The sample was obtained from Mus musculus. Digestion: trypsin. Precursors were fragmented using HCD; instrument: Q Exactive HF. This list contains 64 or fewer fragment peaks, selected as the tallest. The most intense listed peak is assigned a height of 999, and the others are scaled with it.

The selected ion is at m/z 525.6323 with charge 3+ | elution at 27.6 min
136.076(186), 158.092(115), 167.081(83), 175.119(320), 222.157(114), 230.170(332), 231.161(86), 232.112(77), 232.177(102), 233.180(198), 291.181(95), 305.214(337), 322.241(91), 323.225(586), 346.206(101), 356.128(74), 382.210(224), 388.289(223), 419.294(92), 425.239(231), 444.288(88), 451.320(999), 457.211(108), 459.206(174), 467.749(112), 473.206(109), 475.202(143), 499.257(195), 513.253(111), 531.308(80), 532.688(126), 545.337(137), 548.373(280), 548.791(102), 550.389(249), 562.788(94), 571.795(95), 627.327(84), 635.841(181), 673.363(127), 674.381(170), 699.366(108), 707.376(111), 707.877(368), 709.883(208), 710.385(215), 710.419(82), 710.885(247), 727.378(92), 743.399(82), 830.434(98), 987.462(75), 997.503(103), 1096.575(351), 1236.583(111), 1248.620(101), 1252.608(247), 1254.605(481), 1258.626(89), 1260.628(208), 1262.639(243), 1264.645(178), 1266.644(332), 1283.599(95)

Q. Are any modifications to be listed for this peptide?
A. Yes. Modification(s): a TMTpro tag on the N-terminus, carbamidomethylation on C6 and a TMTpro tag on K8.

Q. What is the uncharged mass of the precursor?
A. (m/z − 1.00728) × 3 = 1573.875 Da.

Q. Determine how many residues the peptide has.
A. 8 residues.

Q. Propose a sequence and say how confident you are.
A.
1. [TMTpro]-RTESSC[Carbamidomethyl]VK[TMTpro] [0.99]

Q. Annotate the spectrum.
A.
mz,ion
231.161,b1++
305.214,intact tag
346.206,b3++
451.320,y1
513.253,b6++
545.337,b2-NH3
548.791,y7-H2O++
550.389,y2
562.788,b7++
674.381,b3-NH3
710.419,y3

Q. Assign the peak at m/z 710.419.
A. It is y3 at m/z 710.419: the last 3 residues (CVK), charge 1+.

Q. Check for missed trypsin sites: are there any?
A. 1 missed, following R1.